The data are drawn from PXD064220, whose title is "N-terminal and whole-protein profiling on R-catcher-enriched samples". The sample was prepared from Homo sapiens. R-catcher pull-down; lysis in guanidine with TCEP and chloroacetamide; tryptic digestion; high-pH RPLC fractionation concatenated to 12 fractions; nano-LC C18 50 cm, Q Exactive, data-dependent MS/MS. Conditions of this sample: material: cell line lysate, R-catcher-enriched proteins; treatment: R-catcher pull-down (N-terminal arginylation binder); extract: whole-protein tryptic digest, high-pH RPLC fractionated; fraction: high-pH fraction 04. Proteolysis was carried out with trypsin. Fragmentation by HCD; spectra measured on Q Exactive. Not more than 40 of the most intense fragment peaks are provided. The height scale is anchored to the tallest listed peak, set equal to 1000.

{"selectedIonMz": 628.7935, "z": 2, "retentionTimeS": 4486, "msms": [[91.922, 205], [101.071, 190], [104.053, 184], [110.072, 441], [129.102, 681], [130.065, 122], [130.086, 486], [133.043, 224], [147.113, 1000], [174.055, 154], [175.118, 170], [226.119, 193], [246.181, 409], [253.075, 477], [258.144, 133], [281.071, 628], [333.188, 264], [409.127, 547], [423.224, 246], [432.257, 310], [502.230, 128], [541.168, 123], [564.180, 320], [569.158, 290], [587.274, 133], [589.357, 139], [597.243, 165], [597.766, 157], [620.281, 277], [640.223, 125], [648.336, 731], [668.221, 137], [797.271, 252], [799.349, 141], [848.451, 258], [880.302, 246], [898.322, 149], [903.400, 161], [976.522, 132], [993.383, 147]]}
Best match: C[Pyro-carbamidomethyl]HQC[Carbamidomethyl]VETIVK, favoured
Peak annotations: [(147.113, "y1 +K"), (246.181, "y2 +V"), (589.357, "y5 +ETI"), (848.451, "y7 +C[Carbamidomethyl]V"), (976.522, "y8 +Q"), (281.071, "b2 +C[Pyro-carbamidomethyl]H"), (409.127, "b3 +Q"), (569.158, "b4 +C[Carbamidomethyl]"), (668.221, "b5 +V"), (797.271, "b6 +E"), (898.322, "b7 +T"), (129.102, "y1-H2O"), (130.086, "y1-NH3"), (880.302, "b7-H2O"), (993.383, "b8-H2O"), (253.075, "a2"), (541.168, "a4"), (620.281, "p-NH3^2"), (101.071, "Q immonium"), (110.072, "H immonium"), (133.043, "C(cam) immonium")]